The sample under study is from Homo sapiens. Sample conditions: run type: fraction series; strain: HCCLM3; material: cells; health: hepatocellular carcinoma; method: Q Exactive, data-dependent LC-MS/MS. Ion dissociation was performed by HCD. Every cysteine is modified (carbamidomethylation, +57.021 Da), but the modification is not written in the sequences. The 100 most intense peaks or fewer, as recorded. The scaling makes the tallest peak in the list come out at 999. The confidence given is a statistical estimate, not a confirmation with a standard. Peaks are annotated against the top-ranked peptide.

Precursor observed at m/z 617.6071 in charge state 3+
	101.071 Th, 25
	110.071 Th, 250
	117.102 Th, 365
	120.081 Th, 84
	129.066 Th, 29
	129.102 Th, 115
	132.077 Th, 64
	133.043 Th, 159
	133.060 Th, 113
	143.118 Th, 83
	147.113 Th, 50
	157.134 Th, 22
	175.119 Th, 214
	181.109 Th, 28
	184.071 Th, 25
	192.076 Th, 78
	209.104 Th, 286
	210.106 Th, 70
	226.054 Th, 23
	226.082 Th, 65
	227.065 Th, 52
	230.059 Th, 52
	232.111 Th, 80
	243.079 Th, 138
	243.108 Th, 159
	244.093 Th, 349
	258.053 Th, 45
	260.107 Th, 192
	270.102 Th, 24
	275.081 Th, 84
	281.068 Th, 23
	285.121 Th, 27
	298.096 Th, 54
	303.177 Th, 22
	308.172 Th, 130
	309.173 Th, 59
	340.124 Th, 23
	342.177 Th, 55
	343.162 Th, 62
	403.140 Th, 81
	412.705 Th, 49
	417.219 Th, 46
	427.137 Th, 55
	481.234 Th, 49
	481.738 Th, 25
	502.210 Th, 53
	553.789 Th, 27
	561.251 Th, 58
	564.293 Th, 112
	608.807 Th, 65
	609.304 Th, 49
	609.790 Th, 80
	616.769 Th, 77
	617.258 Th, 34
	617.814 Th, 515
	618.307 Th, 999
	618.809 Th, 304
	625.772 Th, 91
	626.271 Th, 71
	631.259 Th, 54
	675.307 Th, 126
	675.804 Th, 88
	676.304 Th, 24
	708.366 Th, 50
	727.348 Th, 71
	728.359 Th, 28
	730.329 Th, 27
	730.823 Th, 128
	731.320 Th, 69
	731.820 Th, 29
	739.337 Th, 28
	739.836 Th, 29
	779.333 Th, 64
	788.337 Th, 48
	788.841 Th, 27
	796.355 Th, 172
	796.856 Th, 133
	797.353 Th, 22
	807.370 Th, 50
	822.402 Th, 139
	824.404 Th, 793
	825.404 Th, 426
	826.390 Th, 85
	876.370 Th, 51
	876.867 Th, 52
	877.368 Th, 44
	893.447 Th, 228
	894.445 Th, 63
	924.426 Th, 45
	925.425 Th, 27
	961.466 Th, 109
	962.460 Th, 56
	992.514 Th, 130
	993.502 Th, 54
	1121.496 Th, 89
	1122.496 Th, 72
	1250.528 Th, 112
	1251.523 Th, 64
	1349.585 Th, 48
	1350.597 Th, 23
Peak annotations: [(101.071, "imm(Q)"), (110.071, "imm(H)"), (120.081, "imm(F)"), (133.043, "imm(C(cam))"), (175.119, "y1"), (232.111, "a2"), (243.108, "int NQ"), (260.107, "b2"), (270.102, "int CH-CO"), (275.081, "int CN"), (298.096, "int CH"), (303.177, "y2"), (342.177, "int NQV"), (403.140, "int CNQ"), (412.705, "y6(2+)"), (417.219, "y3"), (427.137, "int ECH"), (481.234, "y7(2+)"), (481.738, "y7(2+)+i"), (502.210, "b4"), (561.251, "y8(2+)"), (564.293, "y4"), (625.772, "y9(2+)"), (626.271, "y9(2+)+i"), (675.307, "y10(2+)"), (675.804, "y10(2+)+i"), (676.304, "y10(2+)+2i"), (727.348, "y5"), (730.329, "b6"), (730.823, "y11-NH3(2+)"), (731.320, "y11-NH3(2+)+i"), (731.820, "y11-NH3(2+)+2i"), (739.337, "y11(2+)"), (739.836, "y11(2+)+i"), (796.355, "y12(2+)"), (796.856, "y12(2+)+i"), (797.353, "y12(2+)+2i"), (807.370, "y6-NH3"), (824.404, "y6"), (825.404, "y6+i"), (876.370, "y13(2+)"), (876.867, "y13(2+)+i"), (877.368, "y13(2+)+2i"), (961.466, "y7"), (1121.496, "y8"), (1122.496, "y8+i"), (1250.528, "y9"), (1251.523, "y9+i"), (1349.585, "y10"), (1350.597, "y10+i")]
Suggested sequence: VCNQVECHPYFNQR
Conf.: 99%
Other possibilities: none
Elemental formula: C78H115N25O24S2
Theoretical neutral mass: 1849.7988 Da
Precursor mass error: +0.3 ppm
Bonds covered: 13 of 13
Observed mass: 1849.799 Da
Order not fixed by the main ion series: none